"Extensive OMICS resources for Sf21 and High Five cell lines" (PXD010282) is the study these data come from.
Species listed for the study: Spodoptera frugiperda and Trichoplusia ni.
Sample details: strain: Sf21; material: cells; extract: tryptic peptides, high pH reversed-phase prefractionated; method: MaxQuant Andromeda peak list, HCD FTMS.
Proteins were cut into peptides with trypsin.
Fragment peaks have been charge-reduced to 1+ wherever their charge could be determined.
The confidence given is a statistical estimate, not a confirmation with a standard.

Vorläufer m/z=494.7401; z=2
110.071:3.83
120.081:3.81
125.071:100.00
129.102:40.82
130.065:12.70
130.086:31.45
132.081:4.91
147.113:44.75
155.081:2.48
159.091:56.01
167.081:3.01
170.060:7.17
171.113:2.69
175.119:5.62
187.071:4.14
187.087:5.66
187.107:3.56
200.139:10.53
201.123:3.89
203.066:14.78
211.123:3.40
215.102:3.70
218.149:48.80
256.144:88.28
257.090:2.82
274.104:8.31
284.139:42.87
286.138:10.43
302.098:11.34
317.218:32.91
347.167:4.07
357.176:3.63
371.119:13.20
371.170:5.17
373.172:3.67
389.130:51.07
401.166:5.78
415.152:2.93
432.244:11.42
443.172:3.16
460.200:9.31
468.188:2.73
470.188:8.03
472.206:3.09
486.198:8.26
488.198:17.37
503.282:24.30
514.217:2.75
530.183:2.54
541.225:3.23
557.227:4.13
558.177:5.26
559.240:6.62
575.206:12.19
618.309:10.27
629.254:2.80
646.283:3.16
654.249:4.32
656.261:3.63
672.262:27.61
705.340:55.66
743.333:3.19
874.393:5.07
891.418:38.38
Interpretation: PWSDADVAK 0.99
Modified residues: none | Molecular formula: C44H65N11O15 | Monoisotopic mass: 987.4662 Da | Cleavages seen: 8 of 8 | Protein: E1 ubiquitin-activating enzyme (LOC118269427, A0A2H1X2R9) | Location: 342-350 | Order taken from the database: none
Annotated peaks: y1-H2O = 129.10; y1-NH3 = 130.09; y1 = 147.11; immonium W = 159.09; internal VA = 171.11; internal DA = 187.07; internal DV-CO = 187.11; y2-H2O = 200.14; y2-NH3 = 201.12; internal SD = 203.07; internal DV = 215.10; y2 = 218.15; a2 = 256.14; internal SDA = 274.10; b2 = 284.14; internal ADV = 286.14; internal DAD = 302.10; y3 = 317.22; internal ADVA = 357.18; b3 = 371.17; internal SDAD = 389.13; internal DADV = 401.17; y4 = 432.24; b4-H2O = 468.19; b4 = 486.20; y5 = 503.28; y6 = 618.31; b6-H2O = 654.25; b6 = 672.26; y7 = 705.34; y8-NH3 = 874.39; y8 = 891.42